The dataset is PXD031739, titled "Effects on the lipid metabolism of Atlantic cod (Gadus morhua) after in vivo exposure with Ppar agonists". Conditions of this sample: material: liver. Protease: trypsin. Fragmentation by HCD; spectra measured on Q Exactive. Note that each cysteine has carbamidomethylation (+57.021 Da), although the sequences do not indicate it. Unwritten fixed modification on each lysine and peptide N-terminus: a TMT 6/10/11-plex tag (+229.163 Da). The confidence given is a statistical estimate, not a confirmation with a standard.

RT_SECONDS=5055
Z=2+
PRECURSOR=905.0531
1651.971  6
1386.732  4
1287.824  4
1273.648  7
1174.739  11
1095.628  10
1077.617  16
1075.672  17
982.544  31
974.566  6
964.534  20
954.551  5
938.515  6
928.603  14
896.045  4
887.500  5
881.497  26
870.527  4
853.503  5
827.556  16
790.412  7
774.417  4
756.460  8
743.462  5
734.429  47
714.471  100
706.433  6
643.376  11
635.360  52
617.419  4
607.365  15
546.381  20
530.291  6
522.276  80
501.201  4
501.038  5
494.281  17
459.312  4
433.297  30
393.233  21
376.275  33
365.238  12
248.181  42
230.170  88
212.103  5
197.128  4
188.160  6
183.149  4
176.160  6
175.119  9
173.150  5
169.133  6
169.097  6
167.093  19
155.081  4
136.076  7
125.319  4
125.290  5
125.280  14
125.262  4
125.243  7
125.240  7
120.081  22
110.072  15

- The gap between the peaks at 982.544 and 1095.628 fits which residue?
  A residue mass of 113.084, that of leucine or isoleucine (L/I), matches the observed gap of 113.084.

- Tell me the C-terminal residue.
  Lysine, i.e. K.

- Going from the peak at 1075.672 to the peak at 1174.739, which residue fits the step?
  The spacing comes out at 99.067. That corresponds to valine (V), residue mass 99.068.

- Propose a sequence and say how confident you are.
  * YEIVFTLPALGK	0.99

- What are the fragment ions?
  120.081 is Imm-F, 136.076 is Imm-Y, 169.097 is internal PA, 230.170 is tag ion, 365.238 is a1, 376.275 is y1, 393.233 is b1, 433.297 is y2, 494.281 is a2, 522.276 is b2, 546.381 is y3, 607.365 is a3, 617.419 is y4, 635.360 is b3, 706.433 is a4, 714.471 is y5, 734.429 is b4, 827.556 is y6, 853.503 is a5, 881.497 is b5, 896.045 is p-H2O^2, 928.603 is y7, 954.551 is a6, 964.534 is b6-H2O, 982.544 is b6, 1075.672 is y8, 1077.617 is b7-H2O, 1095.628 is b7, 1174.739 is y9, 1287.824 is y10

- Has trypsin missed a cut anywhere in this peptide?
  There are none.

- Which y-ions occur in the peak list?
  y1, y2, y3, y4, y5, y6, y7, y8, y9 and y10.

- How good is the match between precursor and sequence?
  Taking 905.0500 as the calculated m/z, the error equals +3.5 ppm.